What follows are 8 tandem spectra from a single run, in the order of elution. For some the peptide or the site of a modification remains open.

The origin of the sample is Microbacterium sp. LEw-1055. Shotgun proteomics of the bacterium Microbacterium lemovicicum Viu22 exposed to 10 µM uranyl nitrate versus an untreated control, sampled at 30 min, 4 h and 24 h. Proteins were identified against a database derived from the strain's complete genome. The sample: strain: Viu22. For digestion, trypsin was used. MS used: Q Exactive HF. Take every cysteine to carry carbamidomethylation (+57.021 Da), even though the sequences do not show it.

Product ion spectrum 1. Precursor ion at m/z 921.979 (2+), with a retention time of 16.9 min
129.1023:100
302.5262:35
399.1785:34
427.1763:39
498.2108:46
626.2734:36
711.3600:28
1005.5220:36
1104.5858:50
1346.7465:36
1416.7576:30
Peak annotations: y11 1005.5220, y12 +V 1104.5858, y16 1416.7576, b4 427.1763, b5 +A 498.2108, b7 +GA 626.2734, y1-H2O 129.1023, a4 399.1785
Call: TMGHAGAIVSGSAGTAQAKK
Assignment confidence: 90%
Stretches of unproven order: T1-H4, G6-A7, S10-K20

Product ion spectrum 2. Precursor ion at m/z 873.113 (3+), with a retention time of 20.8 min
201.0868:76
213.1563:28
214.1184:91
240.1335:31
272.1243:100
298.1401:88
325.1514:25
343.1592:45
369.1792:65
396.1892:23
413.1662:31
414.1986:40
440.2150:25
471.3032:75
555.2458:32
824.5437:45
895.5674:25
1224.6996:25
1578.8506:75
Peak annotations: y4 471.3032, y7 +PKK 824.5437, y8 +A 895.5674, y11 +EAE 1224.6996, y15 1578.8506, b3 +AAA 214.1184, b4 +E 343.1592, b5 +A 414.1986, b4-H2O 325.1514, b5-H2O 396.1892, internal AE 201.0868, internal AAP 240.1335, internal AAE 272.1243, internal PAE 298.1401, internal PAED 413.1662
Call: AAAEAAPAEDAAPAADEAEAPKKPARK
Assignment confidence: 90%
Stretches of unproven order: A6-A12, P13-D16, E17-E19, P21-K23, P24-K27

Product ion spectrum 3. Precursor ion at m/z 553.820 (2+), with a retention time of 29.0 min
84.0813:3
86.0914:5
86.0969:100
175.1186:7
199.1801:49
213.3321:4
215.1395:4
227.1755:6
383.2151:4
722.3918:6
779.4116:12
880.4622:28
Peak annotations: y1 +R 175.1186, y3 +HA 383.2151, y6 +PEI 722.3918, y7 +G 779.4116, y8 +T 880.4622, b2 +II 227.1755, a2 199.1801, internal IT 215.1395, imm. L/I 86.0969
Call: IITGPEIHAR
Assignment confidence: 99%
Stretches of unproven order: P5-I7, H8-A9

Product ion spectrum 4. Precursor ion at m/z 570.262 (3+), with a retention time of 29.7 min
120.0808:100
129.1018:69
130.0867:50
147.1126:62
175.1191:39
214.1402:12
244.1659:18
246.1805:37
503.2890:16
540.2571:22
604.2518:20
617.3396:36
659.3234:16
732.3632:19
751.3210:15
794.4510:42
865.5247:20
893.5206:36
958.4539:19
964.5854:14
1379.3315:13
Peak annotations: y1 +R 175.1191, y4 +TIN 503.2890, y5 +N 617.3396, y6 +D 732.3632, y8 +PE 958.4539, b5 604.2518, b6 +F 751.3210, b5-CH4SO 540.2571, imm. F 120.0808
Call: AM(ox)RDNFPEDNTINR
Assignment confidence: 90%
Stretches of unproven order: A1-N5, P7-E8, T11-N13

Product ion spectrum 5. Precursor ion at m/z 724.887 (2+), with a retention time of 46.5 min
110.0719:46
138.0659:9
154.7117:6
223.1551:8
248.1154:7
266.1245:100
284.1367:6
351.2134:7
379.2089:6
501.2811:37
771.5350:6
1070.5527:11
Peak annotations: y4 501.2811, y10 1070.5527, b3 +AGH 266.1245, b4 +I 379.2089, b3-H2O 248.1154, a4 351.2134, internal PW 284.1367, imm. H 110.0719
Call: AGHIPSAQSVPWAK
Assignment confidence: 60%
Next best: another sequence or form (40%)

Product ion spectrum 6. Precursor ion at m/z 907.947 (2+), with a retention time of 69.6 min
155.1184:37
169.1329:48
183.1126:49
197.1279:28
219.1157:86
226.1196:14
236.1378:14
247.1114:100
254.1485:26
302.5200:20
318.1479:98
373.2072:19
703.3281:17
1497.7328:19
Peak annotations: y3 +PEK 373.2072, y6 +SEN 703.3281, y13 1497.7328, b2 +M(ox)V 247.1114, b3 +A 318.1479, b2-CH4SO 183.1126, b3-CH4SO 254.1485, a2 219.1157, internal PV-CO 169.1329, internal PV 197.1279
Call: M(ox)VAPVLDEIQSENPEK
Assignment confidence: 90%
Stretches of unproven order: M1-V2, P4-Q10, S11-N13, P14-K16

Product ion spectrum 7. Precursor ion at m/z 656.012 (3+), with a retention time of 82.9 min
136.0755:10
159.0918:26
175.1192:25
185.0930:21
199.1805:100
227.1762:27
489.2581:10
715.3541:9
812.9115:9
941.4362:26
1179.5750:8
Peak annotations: y1 +R 175.1192, y4 +GAW 489.2581, y6 +PE 715.3541, y14 2+ 812.9115, b2 +LL 227.1762, a2 199.1805, internal PS 185.0930, imm. W 159.0918
Call: LLDPSMIVRPEPEGAWR
Assignment confidence: 90%
Stretches of unproven order: P4-E11, P12-E13, G14-W16

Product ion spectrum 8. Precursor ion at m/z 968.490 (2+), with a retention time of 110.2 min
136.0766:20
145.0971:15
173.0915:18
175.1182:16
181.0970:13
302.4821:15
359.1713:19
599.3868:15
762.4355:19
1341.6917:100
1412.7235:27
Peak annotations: y1 +R 175.1182, y5 599.3868, y11 1341.6917, y12 +A 1412.7235, b2 +TA 173.0915, b4-H2O 359.1713, a2 145.0971, imm. Y 136.0766
Call: TAFGFAPTYSMYPLLTR
Assignment confidence: 90%
Stretches of unproven order: T1-A2, F3-F5, P7-Y12, P13-T16